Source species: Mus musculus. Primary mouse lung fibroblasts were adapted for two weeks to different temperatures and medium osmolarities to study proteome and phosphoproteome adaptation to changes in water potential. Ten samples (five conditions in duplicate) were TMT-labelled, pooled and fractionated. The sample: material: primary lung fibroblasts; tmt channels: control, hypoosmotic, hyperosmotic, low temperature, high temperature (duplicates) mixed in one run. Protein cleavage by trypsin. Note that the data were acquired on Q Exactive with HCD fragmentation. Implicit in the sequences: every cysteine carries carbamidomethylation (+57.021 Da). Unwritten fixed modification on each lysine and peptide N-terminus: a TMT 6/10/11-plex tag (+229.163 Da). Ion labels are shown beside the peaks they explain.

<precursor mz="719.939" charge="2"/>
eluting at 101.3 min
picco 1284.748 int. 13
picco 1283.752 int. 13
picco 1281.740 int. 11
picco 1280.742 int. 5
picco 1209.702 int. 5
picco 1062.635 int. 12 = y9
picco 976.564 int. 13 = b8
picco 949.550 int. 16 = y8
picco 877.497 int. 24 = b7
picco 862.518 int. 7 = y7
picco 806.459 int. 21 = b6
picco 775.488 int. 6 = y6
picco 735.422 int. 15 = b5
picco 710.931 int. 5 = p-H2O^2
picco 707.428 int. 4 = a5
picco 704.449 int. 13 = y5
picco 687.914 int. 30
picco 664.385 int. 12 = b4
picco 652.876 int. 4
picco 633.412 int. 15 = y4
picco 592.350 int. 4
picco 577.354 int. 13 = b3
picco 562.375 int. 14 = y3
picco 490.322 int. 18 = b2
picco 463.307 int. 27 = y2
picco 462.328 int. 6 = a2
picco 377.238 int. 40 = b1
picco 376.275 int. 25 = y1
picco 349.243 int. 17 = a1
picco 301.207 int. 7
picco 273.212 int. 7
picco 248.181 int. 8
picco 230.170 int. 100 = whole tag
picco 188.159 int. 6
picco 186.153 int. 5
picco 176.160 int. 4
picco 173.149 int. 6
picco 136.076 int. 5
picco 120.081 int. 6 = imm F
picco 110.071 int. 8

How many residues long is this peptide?
10 amino acid residues.

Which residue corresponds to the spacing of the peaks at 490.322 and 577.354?
Taking the difference yields 87.032, in agreement with serine (S), residue mass 87.032.

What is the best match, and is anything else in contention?
FLSSAAAVSK (confident, 99%)